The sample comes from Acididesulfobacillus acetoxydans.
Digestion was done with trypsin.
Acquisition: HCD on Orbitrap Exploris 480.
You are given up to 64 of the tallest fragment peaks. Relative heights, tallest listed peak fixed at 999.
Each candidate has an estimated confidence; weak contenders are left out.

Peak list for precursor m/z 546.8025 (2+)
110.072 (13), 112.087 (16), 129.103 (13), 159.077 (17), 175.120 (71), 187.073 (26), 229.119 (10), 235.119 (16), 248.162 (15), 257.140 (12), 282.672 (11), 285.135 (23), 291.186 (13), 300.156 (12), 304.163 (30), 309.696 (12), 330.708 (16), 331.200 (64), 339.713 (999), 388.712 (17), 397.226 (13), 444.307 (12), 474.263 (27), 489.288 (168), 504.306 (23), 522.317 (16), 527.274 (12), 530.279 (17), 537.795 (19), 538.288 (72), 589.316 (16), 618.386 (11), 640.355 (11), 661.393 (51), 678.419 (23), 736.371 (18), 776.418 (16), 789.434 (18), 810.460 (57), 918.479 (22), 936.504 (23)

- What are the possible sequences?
  DALDPHLRR
How sure: 99%

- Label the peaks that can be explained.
    339.713 y5²⁺
  489.288 y8²⁺
  538.288 p-NH3²⁺
  175.120 y1
  331.200 y5-NH3²⁺
  661.393 y5-NH3
  187.073 b2
  678.419 y5
  504.306 int(PHLR)
  918.479 b8
  537.795 p-H2O²⁺
  159.077 a2
  388.712 y6-NH3²⁺
  112.087 imm. R-NH3
  776.418 y6-NH3
  235.119 int(PH)
  291.186 y4²⁺
  110.072 imm. H
  397.226 y6²⁺
  300.156 b3
  444.307 y3
  282.672 y4-NH3²⁺
  229.119 int(LD)

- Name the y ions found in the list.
  y1, y3, y4, y5, y6 and y8.

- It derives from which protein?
  Dipeptide transport system permease protein DppC (DEACI_2839, A0A8S0XC83), residues 284 to 292.